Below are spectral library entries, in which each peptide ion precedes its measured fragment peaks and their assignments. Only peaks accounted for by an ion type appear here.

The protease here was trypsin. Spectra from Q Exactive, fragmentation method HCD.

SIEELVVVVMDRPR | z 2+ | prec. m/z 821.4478
173.129 242 a(2)+
175.119 315 y(1)+
183.113 79 b(2)-H2O+
201.123 331 b(2)+
254.160 100 y(2)-H2O+
272.172 320 y(2)+
330.164 89 b(3)+
372.177 125 int IEE
411.246 82 y(3)-NH3+
428.273 999 y(3)+
459.209 278 b(4)+
471.248 61 int EELV
526.279 62 y(4)-NH3+
544.296 62 a(5)+
554.277 172 b(5)-H2O+
572.292 213 b(5)+
653.352 161 b(6)-H2O+
656.876 116 y(11)++
671.360 182 b(6)+
674.346 87 y(5)+
721.395 90 y(12)++
752.419 101 b(7)-H2O+
756.382 96 y(6)-NH3+
770.431 145 b(7)+
773.409 166 y(6)+
812.448 110 parent-H2O++
851.481 60 b(8)-H2O+
855.451 167 y(7)-NH3+
869.495 107 b(8)+
872.478 165 y(7)+
954.519 232 y(8)-NH3+
971.550 519 y(8)+
1053.589 142 y(9)-NH3+
1070.614 159 y(9)+
1370.734 78 b(12)+
Certainty: 0.90

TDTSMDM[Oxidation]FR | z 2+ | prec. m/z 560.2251
104.053 201 Imm-M
112.087 64 Imm-R-NH3
120.081 697 Imm-F
158.092 161 y(1)-NH3+
175.118 999 y(1)+
189.087 855 a(2)+
199.071 76 b(2)-H2O+
217.081 953 b(2)+
300.120 108 b(3)-H2O+
322.187 131 y(2)+
405.223 206 y(3)-CH4SO+
469.223 188 y(3)+
520.249 256 y(4)-CH4SO+
584.249 339 y(4)+
651.289 302 y(5)-CH4SO+
715.290 397 y(5)+
738.325 296 y(6)-CH4SO+
802.317 381 y(6)+
839.370 436 y(7)-CH4SO+
903.361 251 y(7)+
954.400 55 y(8)-CH4SO+
Certainty: 0.98